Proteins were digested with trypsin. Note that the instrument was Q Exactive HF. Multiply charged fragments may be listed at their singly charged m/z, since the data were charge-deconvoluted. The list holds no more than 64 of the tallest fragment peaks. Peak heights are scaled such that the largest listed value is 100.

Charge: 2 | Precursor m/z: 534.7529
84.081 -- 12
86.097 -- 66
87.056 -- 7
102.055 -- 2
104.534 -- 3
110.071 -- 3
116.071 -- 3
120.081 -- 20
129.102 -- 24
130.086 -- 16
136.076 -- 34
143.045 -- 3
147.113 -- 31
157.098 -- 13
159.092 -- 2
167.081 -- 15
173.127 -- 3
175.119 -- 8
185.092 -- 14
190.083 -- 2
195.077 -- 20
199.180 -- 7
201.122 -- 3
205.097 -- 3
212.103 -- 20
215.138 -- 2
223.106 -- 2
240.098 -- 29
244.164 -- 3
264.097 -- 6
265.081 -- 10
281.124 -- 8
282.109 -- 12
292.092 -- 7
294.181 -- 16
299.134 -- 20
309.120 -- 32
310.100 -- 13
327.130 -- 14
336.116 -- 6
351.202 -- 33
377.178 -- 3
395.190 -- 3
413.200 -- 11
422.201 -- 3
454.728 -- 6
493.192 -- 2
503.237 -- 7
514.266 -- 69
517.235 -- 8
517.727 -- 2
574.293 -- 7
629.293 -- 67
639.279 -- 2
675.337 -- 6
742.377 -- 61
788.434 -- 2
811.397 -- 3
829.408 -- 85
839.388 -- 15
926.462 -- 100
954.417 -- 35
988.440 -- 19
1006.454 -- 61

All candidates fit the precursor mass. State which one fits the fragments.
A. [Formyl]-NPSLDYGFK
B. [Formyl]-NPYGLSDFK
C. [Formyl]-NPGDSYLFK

A ([Formyl]-NPSLDYGFK). Matched b and y ion counts: 11 for A, 6 for B and 6 for C.

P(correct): 90%
Matched peaks:
* 147.113 = y1
* 294.181 = y2
* 351.202 = y3
* 514.266 = y4
* 629.293 = y5
* 742.377 = y6
* 829.408 = y7
* 926.462 = y8
* 143.045 = b1
* 240.098 = b2
* 327.130 = b3
* 129.102 = y1-18
* 130.086 = y1-17
* 811.397 = y7-18
* 454.728 = y8-18^2
* 309.120 = b3-18
* 310.100 = b3-17
* 422.201 = b4-18
* 212.103 = a2
* 299.134 = a3
* 157.098 = int. PS-28
* 167.081 = int. PS-18
* 173.127 = int. SL-28
* 185.092 = int. PS
* 201.122 = int. SL
* 205.097 = int. GF
* 336.116 = int. DYG
* 413.200 = int. PSLD
* 84.081 = imm K-17
* 86.097 = imm L/I
* 87.056 = imm N
* 120.081 = imm F
* 136.076 = imm Y